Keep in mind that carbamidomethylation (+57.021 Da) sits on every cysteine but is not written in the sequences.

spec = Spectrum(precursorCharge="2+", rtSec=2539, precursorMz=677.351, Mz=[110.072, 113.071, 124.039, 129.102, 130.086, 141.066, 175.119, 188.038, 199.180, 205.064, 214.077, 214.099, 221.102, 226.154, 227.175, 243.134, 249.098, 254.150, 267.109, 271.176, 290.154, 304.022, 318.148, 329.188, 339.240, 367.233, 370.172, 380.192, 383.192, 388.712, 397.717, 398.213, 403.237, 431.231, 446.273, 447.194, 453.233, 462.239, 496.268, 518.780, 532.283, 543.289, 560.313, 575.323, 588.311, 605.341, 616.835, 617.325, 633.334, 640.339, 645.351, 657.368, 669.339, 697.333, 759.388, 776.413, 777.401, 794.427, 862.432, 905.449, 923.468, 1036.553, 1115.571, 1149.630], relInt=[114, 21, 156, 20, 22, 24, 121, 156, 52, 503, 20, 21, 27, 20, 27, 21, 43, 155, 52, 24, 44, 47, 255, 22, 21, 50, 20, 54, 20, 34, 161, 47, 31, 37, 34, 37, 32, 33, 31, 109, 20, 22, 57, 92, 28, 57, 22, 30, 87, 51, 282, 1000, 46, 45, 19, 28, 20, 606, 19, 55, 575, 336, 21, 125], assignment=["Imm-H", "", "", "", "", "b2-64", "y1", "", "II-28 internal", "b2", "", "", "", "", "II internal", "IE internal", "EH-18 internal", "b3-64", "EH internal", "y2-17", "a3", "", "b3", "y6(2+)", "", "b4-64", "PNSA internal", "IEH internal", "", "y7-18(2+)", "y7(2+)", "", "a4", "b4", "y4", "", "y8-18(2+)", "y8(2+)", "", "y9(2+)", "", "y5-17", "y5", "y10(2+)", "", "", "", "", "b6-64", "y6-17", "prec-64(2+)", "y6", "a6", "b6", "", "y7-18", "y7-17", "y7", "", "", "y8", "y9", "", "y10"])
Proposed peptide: GM(+15.99)IIEHPNSAIR
ID confidence: 99%
Other possibilities: none close
PTMs: oxidation on M2; Calculated mass: 1352.6871 Da; Explained intensity: 85%; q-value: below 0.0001; Organism: Helicobacter cinaedi; Observed mass: 1352.687 Da; Stretches of unproven order: G1-M2, S9-I11

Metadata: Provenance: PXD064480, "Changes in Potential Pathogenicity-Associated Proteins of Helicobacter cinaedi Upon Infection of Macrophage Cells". Sample: Helicobacter cinaedi CCUG 18818 = ATCC BAA-847. Sample details: strain: ATCC BAA-847. Proteins were digested with trypsin. Instrument used: Q Exactive HF.